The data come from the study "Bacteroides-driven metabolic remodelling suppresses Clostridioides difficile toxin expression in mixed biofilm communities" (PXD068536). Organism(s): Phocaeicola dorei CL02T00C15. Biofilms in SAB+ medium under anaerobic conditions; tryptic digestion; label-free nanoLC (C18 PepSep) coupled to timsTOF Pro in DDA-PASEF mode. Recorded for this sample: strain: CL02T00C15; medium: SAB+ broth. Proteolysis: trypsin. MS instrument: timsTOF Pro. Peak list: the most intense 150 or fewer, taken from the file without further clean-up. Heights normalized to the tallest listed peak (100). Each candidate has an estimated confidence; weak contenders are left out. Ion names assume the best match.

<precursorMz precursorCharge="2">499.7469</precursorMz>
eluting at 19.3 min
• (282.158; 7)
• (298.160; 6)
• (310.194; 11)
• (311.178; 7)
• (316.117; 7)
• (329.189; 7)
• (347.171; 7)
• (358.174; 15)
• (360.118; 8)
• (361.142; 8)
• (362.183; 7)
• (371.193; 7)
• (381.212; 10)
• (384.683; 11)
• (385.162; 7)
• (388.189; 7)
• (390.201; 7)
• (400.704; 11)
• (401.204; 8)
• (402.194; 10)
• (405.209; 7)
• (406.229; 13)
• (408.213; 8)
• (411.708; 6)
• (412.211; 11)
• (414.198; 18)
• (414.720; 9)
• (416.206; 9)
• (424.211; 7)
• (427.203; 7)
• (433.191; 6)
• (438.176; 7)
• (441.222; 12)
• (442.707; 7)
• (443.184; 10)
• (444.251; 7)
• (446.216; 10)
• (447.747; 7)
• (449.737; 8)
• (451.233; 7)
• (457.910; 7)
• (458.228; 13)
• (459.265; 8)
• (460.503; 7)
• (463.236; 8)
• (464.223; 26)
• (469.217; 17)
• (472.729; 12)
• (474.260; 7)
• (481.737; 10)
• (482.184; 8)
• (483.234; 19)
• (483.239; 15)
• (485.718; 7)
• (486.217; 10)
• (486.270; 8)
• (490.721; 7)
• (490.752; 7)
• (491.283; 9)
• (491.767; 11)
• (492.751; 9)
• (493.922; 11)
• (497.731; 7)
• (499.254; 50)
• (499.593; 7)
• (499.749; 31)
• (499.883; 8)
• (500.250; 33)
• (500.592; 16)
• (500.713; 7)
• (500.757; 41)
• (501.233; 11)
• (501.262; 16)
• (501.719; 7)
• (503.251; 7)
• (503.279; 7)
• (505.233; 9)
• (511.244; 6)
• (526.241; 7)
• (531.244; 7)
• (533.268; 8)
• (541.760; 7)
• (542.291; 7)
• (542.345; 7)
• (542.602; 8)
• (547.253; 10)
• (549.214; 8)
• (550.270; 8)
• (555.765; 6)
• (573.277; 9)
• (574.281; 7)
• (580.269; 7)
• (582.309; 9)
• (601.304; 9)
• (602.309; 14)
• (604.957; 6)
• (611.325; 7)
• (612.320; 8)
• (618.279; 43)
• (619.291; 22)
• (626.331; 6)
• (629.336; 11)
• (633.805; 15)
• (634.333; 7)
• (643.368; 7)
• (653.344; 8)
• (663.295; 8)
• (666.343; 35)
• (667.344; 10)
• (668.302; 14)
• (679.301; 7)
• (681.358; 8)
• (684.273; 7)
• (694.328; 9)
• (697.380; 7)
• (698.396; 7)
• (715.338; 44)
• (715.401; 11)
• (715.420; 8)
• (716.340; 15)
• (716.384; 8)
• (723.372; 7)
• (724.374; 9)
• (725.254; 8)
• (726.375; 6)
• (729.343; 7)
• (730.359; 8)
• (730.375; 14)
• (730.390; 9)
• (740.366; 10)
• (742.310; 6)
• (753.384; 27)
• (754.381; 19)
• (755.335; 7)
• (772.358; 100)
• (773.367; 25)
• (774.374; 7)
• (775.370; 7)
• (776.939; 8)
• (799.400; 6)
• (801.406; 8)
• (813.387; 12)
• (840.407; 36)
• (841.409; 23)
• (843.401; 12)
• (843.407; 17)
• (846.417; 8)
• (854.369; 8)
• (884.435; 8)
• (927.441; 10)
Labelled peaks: 381.212: y3, 464.223: y9++, 618.279: b7, 666.343: y6, 667.344: y6 isotope, 753.384: y7, 754.381: y7 isotope, 840.407: y8, 841.409: y8 isotope, 927.441: y9
Interpretation: ASSSGEVAYK
Estimated probability: 98%
Calculated mass: 997.4716 Da
Matched intensity: 14%
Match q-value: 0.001
Precursor neutral mass: 997.479 Da
Residues whose order the peaks leave open: G5-V7, A8-K10